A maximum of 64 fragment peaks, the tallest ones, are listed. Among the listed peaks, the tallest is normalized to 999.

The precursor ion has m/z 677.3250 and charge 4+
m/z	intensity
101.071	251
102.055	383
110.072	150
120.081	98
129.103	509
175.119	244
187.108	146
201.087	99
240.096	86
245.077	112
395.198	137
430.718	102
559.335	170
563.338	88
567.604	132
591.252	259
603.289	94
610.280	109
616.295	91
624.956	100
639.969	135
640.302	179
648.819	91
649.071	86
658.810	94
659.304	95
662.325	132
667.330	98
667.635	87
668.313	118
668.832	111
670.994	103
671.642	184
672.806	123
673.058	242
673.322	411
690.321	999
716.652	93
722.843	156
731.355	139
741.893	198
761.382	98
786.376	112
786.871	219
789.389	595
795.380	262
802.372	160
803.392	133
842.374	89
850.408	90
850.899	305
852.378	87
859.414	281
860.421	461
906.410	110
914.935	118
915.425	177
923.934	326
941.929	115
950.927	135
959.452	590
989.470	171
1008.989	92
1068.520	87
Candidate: DRDFGVVAEQQQQHHQEDQQKR
Chance of being right: 99%
Modifications: none; Calculated monoisotopic mass: 2705.2655 Da; Precursor error: +2.0 ppm; Cleavages seen: 13 of 21; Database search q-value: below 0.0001; Observed mass: 2705.271 Da; Order not shown by the fragments: D1-G5, H15-Q16, E17-D18, Q19-K21
What each peak is: 175.119 y1+, 559.335 y4+, 803.392 y6+, 1068.520 y8+, 603.289 y9++, 667.330 y10++, 731.355 y11++, 795.380 y12++, 859.414 y13++, 923.934 y14++, 616.295 y14+++, 959.452 y15++, 639.969 y15+++, 1008.989 y16++, 591.252 b5+, 690.321 b6+, 789.389 b7+, 395.198 b7++, 860.421 b8+, 430.718 b8++, 989.470 b9+, 716.652 b18+++, 786.376 y6-NH3+, 658.810 y10-NH3++, 722.843 y11-NH3++, 786.871 y12-NH3++, 850.408 y13-H2O++, 850.899 y13-NH3++, 914.935 y14-H2O++, 915.425 y14-NH3++, 950.927 y15-NH3++, 662.325 a6+, 673.058 p-NH3++++, 201.087 int(AE), 245.077 int(ED), 101.071 Q immonium, 102.055 E immonium, 110.072 H immonium, 120.081 F immonium, 640.302 y15+++ isotope

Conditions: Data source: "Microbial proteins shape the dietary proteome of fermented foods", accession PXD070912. Sample details: material: tempeh; extract: SDS lysate, S-Trap tryptic peptides. Digestion enzyme: trypsin. MS instrument: Orbitrap Exploris 480 | fragmentation: HCD.